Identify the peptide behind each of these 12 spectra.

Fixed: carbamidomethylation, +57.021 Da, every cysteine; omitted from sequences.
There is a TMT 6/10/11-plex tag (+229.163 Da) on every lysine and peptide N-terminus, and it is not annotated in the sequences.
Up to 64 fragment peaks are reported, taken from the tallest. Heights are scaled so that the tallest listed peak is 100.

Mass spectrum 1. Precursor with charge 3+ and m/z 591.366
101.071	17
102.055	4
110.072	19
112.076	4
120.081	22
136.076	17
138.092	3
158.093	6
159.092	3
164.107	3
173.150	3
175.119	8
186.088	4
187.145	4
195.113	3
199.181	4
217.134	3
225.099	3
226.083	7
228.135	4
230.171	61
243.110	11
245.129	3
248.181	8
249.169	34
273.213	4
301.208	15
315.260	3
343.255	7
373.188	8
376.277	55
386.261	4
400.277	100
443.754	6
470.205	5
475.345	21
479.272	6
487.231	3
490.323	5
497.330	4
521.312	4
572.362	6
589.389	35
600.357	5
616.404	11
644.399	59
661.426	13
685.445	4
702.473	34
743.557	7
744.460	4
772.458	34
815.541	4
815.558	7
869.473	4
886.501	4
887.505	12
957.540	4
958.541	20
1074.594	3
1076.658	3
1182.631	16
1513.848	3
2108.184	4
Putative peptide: AVPFQNAILNVK (prob. 0.99)
Bond coverage: 11 of 11; Source protein: ADP-ribosylation factor-like protein 15 (ARL15, Q9NXU5); Species: Homo sapiens; Measured neutral mass: 1771.076 Da
Fragment annotation:
imm Q: 101.071
imm F: 120.081
internal-NA-CO: 158.093
internal-NA: 186.088
internal-PF-CO: 217.134
internal-LN: 228.135
intact tag: 230.171
internal-QN: 243.110
internal-PF: 245.129
a1: 273.213
b1: 301.208
internal-PFQ: 373.188
y1: 376.277
b2: 400.277
y2: 475.345
internal-PFQN: 487.231
b3: 497.330
y3-NH3: 572.362
y3: 589.389
a4: 616.404
b4: 644.399
y4-NH3: 685.445
y4: 702.473
a5: 744.460
b5: 772.458
y5: 815.558
b6-NH3: 869.473
b6: 886.501
b7: 957.540

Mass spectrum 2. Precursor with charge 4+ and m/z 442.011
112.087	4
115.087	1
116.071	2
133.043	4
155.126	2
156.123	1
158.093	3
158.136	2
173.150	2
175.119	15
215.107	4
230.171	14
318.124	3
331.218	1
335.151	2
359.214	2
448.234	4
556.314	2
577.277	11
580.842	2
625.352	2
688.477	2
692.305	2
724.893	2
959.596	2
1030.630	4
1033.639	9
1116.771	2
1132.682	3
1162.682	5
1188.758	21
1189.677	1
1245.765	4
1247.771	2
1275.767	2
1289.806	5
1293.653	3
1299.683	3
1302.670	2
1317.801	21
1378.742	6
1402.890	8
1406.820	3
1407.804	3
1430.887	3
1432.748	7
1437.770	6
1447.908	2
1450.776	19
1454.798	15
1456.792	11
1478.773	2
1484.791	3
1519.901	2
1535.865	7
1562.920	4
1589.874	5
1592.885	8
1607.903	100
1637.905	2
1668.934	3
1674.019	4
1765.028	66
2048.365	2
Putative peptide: EKKDELCR (prob. 0.99)
Bond coverage: 6 of 7; Source protein: DNA topoisomerase 2-alpha (TOP2A, P11388); Species: Homo sapiens; Measured neutral mass: 1764.015 Da
Fragment annotation:
imm R-NH3: 112.087
imm C(cam): 133.043
y1-NH3: 158.093
y1: 175.119
intact tag: 230.171
y2-NH3: 318.124
a1: 331.218
y2: 335.151
b1: 359.214
y3: 448.234
y4: 577.277
a2: 688.477
y5: 692.305
b4: 1188.758
a5: 1289.806
b5: 1317.801
a6: 1402.890
y7: 1406.820
b6: 1430.887
parent: 1765.028

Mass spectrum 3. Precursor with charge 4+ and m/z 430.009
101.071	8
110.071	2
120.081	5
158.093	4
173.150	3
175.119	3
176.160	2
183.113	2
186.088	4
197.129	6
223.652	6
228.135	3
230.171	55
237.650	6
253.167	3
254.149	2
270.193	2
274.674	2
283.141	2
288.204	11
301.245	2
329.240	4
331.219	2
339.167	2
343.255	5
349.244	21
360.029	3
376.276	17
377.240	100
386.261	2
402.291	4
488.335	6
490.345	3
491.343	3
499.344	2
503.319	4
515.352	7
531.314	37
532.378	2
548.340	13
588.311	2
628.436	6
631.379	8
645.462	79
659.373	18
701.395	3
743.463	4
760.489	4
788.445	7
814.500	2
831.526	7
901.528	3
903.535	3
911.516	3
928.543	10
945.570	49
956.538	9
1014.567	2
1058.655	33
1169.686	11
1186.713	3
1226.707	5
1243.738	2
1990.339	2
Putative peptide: FPGQLNADLRK (prob. 0.99)
Bond coverage: 10 of 10; Measured neutral mass: 1716.007 Da
Fragment annotation:
imm Q: 101.071
imm F: 120.081
internal-GQ-CO: 158.093
internal-GQ: 186.088
internal-LN: 228.135
intact tag: 230.171
internal-LR: 270.193
internal-PGQ: 283.141
a1: 349.244
y1: 376.276
b1: 377.240
a3: 503.319
y2-NH3: 515.352
b3: 531.314
y2: 532.378
y3-NH3: 628.436
a4: 631.379
y3: 645.462
b4: 659.373
y4-NH3: 743.463
y4: 760.489
y5-NH3: 814.500
y5: 831.526
y6-NH3: 928.543
y6: 945.570
y7: 1058.655
y8-NH3: 1169.686
y8: 1186.713
y9-NH3: 1226.707
y9: 1243.738

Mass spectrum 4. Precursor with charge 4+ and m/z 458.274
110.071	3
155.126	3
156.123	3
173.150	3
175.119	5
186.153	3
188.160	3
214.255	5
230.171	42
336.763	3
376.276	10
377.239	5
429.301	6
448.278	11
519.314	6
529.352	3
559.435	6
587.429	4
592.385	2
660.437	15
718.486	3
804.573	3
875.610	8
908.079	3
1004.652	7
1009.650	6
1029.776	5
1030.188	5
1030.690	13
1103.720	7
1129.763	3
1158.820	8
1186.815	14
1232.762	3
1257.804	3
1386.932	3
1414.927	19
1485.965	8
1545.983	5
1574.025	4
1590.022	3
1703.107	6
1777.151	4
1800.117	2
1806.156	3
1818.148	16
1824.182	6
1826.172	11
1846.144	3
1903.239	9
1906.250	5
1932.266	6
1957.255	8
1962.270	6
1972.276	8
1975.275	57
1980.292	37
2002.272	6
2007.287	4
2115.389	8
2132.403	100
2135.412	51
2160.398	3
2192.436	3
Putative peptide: FAANSTLKNHLR (prob. 0.90)
Bond coverage: 5 of 11; Source protein: Zinc finger and BTB domain-containing protein 40 (ZBTB40, Q9NUA8); Species: Homo sapiens; Measured neutral mass: 1829.067 Da
Fragment annotation:
imm H: 110.071
y1: 175.119
intact tag: 230.171
b1: 377.239
b2: 448.278
b3: 519.314
y6: 1009.650

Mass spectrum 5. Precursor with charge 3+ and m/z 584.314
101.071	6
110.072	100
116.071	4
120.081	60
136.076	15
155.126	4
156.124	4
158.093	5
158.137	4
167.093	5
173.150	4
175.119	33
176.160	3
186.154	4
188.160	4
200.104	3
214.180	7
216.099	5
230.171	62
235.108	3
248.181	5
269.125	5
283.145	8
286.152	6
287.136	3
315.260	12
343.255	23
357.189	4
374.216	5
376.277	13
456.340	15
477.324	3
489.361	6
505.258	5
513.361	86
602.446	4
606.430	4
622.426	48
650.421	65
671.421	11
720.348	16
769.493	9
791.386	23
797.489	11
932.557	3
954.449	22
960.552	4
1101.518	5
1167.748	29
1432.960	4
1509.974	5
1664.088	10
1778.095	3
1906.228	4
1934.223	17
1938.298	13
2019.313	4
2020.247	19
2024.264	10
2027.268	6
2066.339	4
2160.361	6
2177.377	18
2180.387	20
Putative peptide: IIGHFYASQMAQR (prob. 0.99)
Bond coverage: 10 of 12; Source protein: Insulin-like growth factor 2 mRNA-binding protein 1 (IGF2BP1, Q9NZI8); Species: Homo sapiens; Measured neutral mass: 1749.920 Da
Fragment annotation:
imm Q: 101.071
imm H: 110.072
imm F: 120.081
imm Y: 136.076
y1-NH3: 158.093
y1: 175.119
internal-AQ: 200.104
internal-SQ: 216.099
intact tag: 230.171
internal-YA: 235.108
internal-ASQ-H2O: 269.125
y2-NH3: 286.152
internal-ASQ: 287.136
a1: 315.260
b1: 343.255
y3-NH3: 357.189
y3: 374.216
b2: 456.340
y4: 505.258
b3: 513.361
a4: 622.426
b4: 650.421
y6: 720.348
a5: 769.493
y7: 791.386
b5: 797.489
a6: 932.557
y8: 954.449
b6: 960.552
y9: 1101.518

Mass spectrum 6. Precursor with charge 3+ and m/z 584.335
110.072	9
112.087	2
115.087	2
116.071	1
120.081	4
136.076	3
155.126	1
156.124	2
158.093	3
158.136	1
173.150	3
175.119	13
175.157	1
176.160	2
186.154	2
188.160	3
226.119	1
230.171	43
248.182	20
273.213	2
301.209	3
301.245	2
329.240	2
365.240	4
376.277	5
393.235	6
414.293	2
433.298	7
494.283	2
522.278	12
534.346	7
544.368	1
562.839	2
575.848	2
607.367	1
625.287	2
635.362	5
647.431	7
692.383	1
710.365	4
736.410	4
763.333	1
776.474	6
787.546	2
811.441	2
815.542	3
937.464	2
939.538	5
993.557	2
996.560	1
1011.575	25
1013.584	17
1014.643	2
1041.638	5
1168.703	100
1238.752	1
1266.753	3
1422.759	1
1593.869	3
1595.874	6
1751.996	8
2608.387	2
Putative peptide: VKEPEPQYFR (prob. 0.90)
Bond coverage: 5 of 9; Source protein: Histone-lysine N-methyltransferase 2D (KMT2D, O14686); Species: Homo sapiens; Measured neutral mass: 1749.983 Da
Fragment annotation:
imm R-NH3: 112.087
imm F: 120.081
imm Y: 136.076
y1-NH3: 158.093
y1: 175.119
intact tag: 230.171
a1: 301.245
b1: 329.240
y5: 710.365
a3: 787.546
b3: 815.542
b5: 1041.638
a7: 1238.752
b7: 1266.753
y9: 1422.759

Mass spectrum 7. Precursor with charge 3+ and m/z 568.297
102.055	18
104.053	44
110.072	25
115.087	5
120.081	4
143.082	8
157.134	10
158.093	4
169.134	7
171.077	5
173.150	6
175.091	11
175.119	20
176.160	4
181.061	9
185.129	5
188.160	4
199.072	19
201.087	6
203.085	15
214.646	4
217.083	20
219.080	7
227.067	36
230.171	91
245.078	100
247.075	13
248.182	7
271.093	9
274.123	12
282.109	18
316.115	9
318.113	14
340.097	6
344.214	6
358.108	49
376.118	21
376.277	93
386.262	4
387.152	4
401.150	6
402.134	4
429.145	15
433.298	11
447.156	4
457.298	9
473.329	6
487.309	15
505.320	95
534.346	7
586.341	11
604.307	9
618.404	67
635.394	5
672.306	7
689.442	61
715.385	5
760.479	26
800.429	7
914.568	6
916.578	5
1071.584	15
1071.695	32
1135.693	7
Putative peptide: NLEETSPVTQAER (prob. 0.90)
Bond coverage: 7 of 12; Source protein: Zinc finger protein 202 (ZNF202, O95125); Species: Homo sapiens; Measured neutral mass: 1701.869 Da
Fragment annotation:
imm E: 102.055
y1-NH3: 158.093
y1: 175.119
intact tag: 230.171
b1: 344.214
b2: 457.298
b3: 586.341
y5: 604.307
b4: 715.385
y7: 800.429

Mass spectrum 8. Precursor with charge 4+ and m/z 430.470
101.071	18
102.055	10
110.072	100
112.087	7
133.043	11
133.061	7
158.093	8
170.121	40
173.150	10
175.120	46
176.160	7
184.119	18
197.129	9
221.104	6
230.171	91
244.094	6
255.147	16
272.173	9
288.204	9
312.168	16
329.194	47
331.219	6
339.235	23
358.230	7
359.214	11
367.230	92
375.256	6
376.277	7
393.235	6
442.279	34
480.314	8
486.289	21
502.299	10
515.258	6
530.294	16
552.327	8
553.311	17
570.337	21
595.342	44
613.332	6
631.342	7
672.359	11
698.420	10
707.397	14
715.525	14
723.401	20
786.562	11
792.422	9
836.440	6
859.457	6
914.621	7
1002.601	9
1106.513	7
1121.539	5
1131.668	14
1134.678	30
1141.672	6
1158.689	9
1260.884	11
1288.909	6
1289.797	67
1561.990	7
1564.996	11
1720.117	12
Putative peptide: HLDQCEHQIGPR (prob. 0.99)
Bond coverage: 11 of 11; Source protein: Group 3 secretory phospholipase A2 (PLA2G3, Q9NZ20); Species: Homo sapiens; Measured neutral mass: 1717.851 Da
Fragment annotation:
imm Q: 101.071
imm E: 102.055
imm H: 110.072
imm R-NH3: 112.087
imm C(cam): 133.043
y1-NH3: 158.093
y1: 175.120
b1++: 184.119
intact tag: 230.171
internal-DQ: 244.094
y2-NH3: 255.147
y2: 272.173
y3-NH3: 312.168
y3: 329.194
a1: 339.235
b1: 367.230
y4: 442.279
b2: 480.314
y5-NH3: 553.311
y5: 570.337
b3: 595.342
y6: 707.397
b4: 723.401
y7: 836.440
y9-H2O: 1106.513

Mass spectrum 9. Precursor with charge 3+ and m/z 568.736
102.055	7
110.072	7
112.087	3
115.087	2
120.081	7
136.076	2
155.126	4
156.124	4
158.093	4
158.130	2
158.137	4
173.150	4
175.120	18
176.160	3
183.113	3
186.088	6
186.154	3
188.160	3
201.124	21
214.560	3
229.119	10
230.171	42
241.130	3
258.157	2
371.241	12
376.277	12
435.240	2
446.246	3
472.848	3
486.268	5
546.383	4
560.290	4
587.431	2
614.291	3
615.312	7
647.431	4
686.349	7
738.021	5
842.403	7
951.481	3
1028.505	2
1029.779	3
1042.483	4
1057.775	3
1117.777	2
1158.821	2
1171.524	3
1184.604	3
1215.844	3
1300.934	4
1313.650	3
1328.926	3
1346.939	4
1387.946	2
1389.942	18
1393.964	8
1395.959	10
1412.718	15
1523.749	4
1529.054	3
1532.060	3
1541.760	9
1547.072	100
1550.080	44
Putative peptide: KKLTGIK (prob. 0.90)
Bond coverage: 6 of 6; Source protein: Cofilin-1 (CFL1, P23528); Species: Homo sapiens; Measured neutral mass: 1703.186 Da
Fragment annotation:
intact tag: 230.171
y1: 376.277
b2++: 472.848
y3: 546.383
b1: 587.431
y4: 647.431
a3: 1029.779
b3: 1057.775
y6: 1117.777
b4: 1158.821
b5: 1215.844
a6: 1300.934
b6: 1328.926

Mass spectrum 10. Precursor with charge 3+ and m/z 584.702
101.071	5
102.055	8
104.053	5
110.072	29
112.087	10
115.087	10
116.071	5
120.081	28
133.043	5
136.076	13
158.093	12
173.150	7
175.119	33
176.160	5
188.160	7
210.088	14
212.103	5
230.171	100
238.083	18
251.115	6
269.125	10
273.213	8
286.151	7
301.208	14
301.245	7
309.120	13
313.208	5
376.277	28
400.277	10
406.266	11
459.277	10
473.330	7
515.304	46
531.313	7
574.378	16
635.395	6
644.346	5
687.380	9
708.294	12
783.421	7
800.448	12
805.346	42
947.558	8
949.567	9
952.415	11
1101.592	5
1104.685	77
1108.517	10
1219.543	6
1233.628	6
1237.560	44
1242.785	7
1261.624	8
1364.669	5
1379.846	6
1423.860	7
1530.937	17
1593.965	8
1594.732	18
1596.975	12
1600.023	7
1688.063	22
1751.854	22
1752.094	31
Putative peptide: VTAVEVGKHVVR (prob. 0.90)
Bond coverage: 4 of 11; Source protein: ATPase MORC2 (MORC2, Q9Y6X9); Species: Homo sapiens; Measured neutral mass: 1751.084 Da
Fragment annotation:
imm E: 102.055
imm H: 110.072
imm R-NH3: 112.087
y1-NH3: 158.093
y1: 175.119
intact tag: 230.171
a1: 301.245
a3: 473.330
b8: 1242.785
b9: 1379.846
y11: 1423.860
parent: 1752.094

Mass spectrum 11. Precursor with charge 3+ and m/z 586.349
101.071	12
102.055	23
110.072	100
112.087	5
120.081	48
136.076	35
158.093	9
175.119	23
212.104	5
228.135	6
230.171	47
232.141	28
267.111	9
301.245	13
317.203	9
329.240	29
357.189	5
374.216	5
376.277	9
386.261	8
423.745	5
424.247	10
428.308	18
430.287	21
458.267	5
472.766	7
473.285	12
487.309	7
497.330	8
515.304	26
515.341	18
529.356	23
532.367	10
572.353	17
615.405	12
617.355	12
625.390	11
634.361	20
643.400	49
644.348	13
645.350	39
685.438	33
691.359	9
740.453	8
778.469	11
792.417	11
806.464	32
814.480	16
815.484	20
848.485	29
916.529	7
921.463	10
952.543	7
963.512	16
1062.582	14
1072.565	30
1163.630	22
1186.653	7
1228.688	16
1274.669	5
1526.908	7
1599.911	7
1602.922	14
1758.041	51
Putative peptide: SLVPGGIAEKDGR (prob. 0.90)
Bond coverage: 6 of 12; Source protein: Multiple PDZ domain protein (MPDZ, O75970); Species: Homo sapiens; Measured neutral mass: 1756.025 Da
Fragment annotation:
imm E: 102.055
imm R-NH3: 112.087
y1-NH3: 158.093
y1: 175.119
intact tag: 230.171
y2: 232.141
b1: 317.203
b2: 430.287
b3: 529.356
b6: 740.453
y10: 1228.688

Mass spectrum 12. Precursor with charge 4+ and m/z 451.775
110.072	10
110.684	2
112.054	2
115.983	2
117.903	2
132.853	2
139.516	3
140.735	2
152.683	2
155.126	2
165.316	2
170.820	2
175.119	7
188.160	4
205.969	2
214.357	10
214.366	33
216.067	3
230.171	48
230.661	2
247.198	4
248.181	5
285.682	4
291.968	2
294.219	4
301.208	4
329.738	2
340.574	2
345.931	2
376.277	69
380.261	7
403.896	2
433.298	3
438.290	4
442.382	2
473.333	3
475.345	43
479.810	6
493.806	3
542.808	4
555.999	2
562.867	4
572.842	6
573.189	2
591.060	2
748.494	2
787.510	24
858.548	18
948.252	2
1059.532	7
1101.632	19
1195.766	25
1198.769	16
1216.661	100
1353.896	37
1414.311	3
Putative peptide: AKEAQDDLVK (prob. 0.99)
Bond coverage: 9 of 9; Source protein: Ezrin (EZR, P15311); Species: Homo sapiens; Measured neutral mass: 1803.071 Da
Fragment annotation:
intact tag: 230.171
b1: 301.208
b2++: 329.738
y1: 376.277
y2: 475.345
b5++: 493.806
b6-NH3++: 542.808
b3: 787.510
b4: 858.548
b6: 1101.632
b7: 1216.661

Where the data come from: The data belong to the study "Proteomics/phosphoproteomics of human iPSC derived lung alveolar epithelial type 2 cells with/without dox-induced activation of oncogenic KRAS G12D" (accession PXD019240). The sample was obtained from Homo sapiens. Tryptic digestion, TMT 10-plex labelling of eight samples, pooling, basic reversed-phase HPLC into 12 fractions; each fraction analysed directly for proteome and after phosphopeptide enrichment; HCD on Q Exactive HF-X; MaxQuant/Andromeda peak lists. Proteolysis: trypsin. The instrument in this experiment was Q Exactive HF-X. Note that fragments of known charge are reported as if singly charged.